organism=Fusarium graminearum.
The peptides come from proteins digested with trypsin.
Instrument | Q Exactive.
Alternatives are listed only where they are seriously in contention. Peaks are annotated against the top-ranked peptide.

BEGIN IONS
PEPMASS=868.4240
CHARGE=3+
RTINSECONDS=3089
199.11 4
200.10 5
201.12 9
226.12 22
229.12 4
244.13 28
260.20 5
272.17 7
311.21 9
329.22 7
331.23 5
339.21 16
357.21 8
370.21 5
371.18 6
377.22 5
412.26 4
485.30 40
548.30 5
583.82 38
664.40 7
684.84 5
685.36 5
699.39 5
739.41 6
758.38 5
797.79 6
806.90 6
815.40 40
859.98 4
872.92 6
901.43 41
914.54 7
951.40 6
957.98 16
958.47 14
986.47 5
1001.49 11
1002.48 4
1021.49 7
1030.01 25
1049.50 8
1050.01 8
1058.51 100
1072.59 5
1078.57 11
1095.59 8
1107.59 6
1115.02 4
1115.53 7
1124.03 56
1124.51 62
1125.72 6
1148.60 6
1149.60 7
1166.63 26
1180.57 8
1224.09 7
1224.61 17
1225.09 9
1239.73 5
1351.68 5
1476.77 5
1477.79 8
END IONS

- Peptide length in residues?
  26 amino acid residues.

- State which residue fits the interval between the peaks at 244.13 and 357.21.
  A difference of 113.08 is observed; it matches leucine or isoleucine (L/I), residue mass 113.08.

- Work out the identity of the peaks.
  y2 (272.17) | y4 (485.30) | y6 (699.39) | y10 (1095.59) | y10^2 (548.30) | y11 (1166.63) | y11^2 (583.82) | y14^2 (758.38) | y15^2 (815.40) | y16^2 (872.92) | y17^2 (901.43) | y18^2 (957.98) | y19^2 (1001.49) | y20^2 (1030.01) | y21^2 (1058.51) | y22^2 (1124.03) | y23^2 (1180.57) | y24^2 (1224.09) | b3 (244.13) | b4 (357.21) | y10-17 (1078.57) | y11-17 (1149.60) | y15-17^2 (806.90) | y20-17^2 (1021.49) | y21-18^2 (1049.50) | y22-18^2 (1115.02) | b3-18 (226.12) | b4-18 (339.21) | a4 (329.22) | internal-SL (201.12) | internal-EV (229.12) | y22-18^2 iso1 (1115.53)

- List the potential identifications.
  1) GVSLMGGSIGDNFSDAPLGEVDGRPR [99%]

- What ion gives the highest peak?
  The signal at m/z 1058.51 is annotated y21^2: the last 21 residues (GGSIGDNFSDAPLGEVDGRPR), charge 2+.

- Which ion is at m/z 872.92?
  Peak at m/z 872.92, assigned y16^2: the last 16 residues (DNFSDAPLGEVDGRPR), charge 2+.